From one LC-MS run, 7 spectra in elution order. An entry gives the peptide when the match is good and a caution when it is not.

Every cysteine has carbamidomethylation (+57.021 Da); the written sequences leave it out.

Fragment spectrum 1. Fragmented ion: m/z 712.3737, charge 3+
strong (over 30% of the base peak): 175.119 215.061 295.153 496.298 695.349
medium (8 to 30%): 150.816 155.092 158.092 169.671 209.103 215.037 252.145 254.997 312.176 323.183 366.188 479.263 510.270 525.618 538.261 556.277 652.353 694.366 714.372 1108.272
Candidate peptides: not identified

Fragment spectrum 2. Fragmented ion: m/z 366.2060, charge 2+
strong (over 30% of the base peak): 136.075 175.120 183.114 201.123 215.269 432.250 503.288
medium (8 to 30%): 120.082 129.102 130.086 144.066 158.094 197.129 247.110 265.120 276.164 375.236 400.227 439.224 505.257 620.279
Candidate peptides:
1. EVAGSLR (prob. 0.80)
Fragment matches: {"y5": 503.288, "a2": 201.123, "y4": 432.250, "y1": 175.120, "y3": 375.236, "y1-NH3": 158.094}

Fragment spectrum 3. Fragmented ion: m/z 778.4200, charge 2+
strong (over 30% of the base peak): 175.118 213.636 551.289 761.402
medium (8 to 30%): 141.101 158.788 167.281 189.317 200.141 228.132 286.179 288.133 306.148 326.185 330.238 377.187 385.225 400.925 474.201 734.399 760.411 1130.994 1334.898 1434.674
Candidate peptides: unknown

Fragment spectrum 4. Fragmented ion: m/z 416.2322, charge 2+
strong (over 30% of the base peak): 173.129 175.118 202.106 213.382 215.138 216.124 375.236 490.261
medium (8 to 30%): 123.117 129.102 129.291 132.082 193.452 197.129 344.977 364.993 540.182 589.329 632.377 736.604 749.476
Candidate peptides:
1. ELVDSLR (prob. 0.85)
Modifications: none; Elemental formula: C35H62N10O13; Bonds covered: 4 of 6; Protein's organism: Mycobacterium tuberculosis; Residues whose order the peaks leave open: E1-L2, S5-L6
Fragment matches: {"y4": 490.261, "y1": 175.118, "y3": 375.236, "a2": 215.138, "y5": 589.329}

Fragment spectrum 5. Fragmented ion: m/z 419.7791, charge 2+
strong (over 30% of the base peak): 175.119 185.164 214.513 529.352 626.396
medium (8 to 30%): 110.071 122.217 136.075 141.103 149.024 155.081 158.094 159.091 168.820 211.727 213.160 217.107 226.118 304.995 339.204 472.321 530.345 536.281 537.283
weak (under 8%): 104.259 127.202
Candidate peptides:
1. VLPGAILR (prob. 0.75)
Fragment matches: {"y6": 626.396, "y5": 529.352, "a2": 185.164, "y1": 175.119, "y4": 472.321, "b2": 213.160, "internal-PGA": 226.118, "internal-LPGA": 339.204, "internal-PG": 155.081, "y1-NH3": 158.094}

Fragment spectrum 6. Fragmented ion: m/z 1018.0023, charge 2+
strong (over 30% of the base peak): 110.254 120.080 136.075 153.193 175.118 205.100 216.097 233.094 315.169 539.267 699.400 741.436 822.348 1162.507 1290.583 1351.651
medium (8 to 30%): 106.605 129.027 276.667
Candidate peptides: no reliable match

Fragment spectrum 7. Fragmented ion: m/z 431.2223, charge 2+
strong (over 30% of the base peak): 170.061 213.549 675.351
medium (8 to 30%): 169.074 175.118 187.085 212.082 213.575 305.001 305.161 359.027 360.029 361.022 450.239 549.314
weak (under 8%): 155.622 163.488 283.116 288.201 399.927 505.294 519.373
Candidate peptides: unassigned

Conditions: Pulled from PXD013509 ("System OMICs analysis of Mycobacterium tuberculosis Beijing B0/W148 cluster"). The analysed material came from Mycobacterium tuberculosis. Proteogenomic and multi-omics characterisation of Mycobacterium tuberculosis strain RUS_B0, a representative of the Beijing B0/W148 cluster, compared with reference strain H37Rv. Label-free proteomics of cultured cells was combined with genome and RNA-seq data to find expression differences, correct gene start sites and identify new genes; the H37Rv proteome came from a separate dataset. Recorded for this sample: material: cells; medium: Middlebrook 7H9 with OADC; extract: whole-cell lysate, in-gel trypsin digest. Digested with trypsin. The experiment used Q Exactive as its mass spectrometer.